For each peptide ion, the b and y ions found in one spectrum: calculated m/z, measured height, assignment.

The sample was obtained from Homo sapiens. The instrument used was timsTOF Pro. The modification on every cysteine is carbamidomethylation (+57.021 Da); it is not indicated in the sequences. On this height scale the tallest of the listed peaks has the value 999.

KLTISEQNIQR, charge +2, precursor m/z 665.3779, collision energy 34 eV
242.1863 591 b2
456.3181 489 b4
530.3045 175 y4
658.3631 984 y5
672.3926 503 b6
787.4057 532 y6
874.4377 999 y7
914.4942 525 b8
987.5218 423 y8
1027.5782 539 b9
1088.5695 627 y9
1201.6536 335 y10

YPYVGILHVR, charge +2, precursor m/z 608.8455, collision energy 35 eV
261.1234 496 b2
424.1867 934 b3
524.3303 633 y4
637.4144 65 y5
694.4359 999 y6
793.5043 668 y7
956.5676 532 y8
1053.6204 589 y9

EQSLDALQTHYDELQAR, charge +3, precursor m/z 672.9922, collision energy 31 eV
246.1561 576 y2
487.2987 271 y4
516.2489 999 y8++
616.3413 430 y5
630.8020 814 y10++
687.3441 681 y11++
722.8626 615 y12++
731.3682 298 y6
780.3761 602 y13++
836.9181 529 y14++
880.4341 635 y15++
885.4312 370 b8
886.4103 450 b15++
894.4316 258 y7
1031.4905 311 y8
1132.5382 470 y9
1260.5968 470 y10

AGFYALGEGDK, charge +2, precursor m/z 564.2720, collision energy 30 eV
319.1612 999 y3
505.2253 659 y5
510.2347 563 b5
680.3402 403 b7
689.3464 532 y7
852.4098 320 y8

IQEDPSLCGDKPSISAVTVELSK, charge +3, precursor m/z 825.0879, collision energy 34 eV
371.1925 760 b3
486.2195 865 b4
575.3399 155 y5
583.2722 556 b5
615.8506 647 y12++
670.3043 408 b6
676.3876 879 y6
783.3883 204 b7
845.9376 211 y16++
846.4931 289 y8
849.9038 612 b16++
902.4797 506 y17++
933.5251 689 y9
943.4189 633 b8
945.9957 141 y18++
994.5221 500 y19++
1052.0355 520 y20++
1115.4674 190 b10
1116.5569 225 y21++
1180.5862 999 y22++
1230.6940 457 y12

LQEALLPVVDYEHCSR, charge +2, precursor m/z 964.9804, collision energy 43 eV
422.1816 920 y3
442.2296 519 b4
555.3137 362 b5
668.3978 999 b6
963.5873 382 b9
966.3734 666 y7
1261.5630 441 y10

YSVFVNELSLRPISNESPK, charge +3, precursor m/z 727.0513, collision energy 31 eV
350.1711 544 b3
436.2296 640 y8++
596.3079 257 b5
614.3382 676 y11++
670.8802 592 y12++
735.4016 999 y13++
792.4230 520 y14++
839.3934 485 b7
841.9572 730 y15++
915.4915 539 y16++
965.0256 347 y17++
968.4942 287 b17++
1008.5416 700 y18++

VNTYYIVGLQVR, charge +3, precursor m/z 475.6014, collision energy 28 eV
315.1663 899 b3
402.2459 999 y3
478.2296 651 b4
515.3300 619 y4
572.3515 906 y5
641.2930 403 b5
663.3643 596 y11++
671.4199 232 y6
754.3770 859 b6
784.5040 77 y7
947.5673 813 y8

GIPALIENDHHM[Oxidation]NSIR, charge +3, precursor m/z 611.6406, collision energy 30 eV
452.2867 608 b5
455.7192 871 y7++
634.7755 819 y10++
636.3134 526 y5
691.3175 871 y11++
747.8596 579 y12++
773.3594 999 b14++
773.3723 383 y6
783.3781 496 y13++
831.9045 729 y14++

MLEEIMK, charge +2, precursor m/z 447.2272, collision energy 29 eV
278.1533 127 y2
374.1744 96 b3
391.2374 117 y3
503.2170 158 b4
520.2800 242 y4
616.3011 96 b5
649.3225 809 y5
762.4066 999 y6

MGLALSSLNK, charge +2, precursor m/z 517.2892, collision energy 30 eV
189.0692 866 b2
302.1533 533 b3
373.1904 688 b4
374.2398 363 y3
461.2718 747 y4
548.3038 918 y5
661.3879 762 y6
732.4250 999 y7
845.5091 762 y8
902.5306 651 y9

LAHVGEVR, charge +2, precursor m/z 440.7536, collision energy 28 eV
274.1874 430 y2
322.1874 595 b3
403.2299 252 y3
460.2514 803 y4
478.2773 280 b5
559.3198 999 y5
607.3198 246 b6
696.3787 476 y6
767.4159 479 y7

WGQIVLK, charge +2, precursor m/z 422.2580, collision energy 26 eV
260.1969 459 y2
359.2653 489 y3
372.1666 357 b3
472.3493 484 y4
485.2507 382 b4
584.3191 999 b5
657.4294 459 y6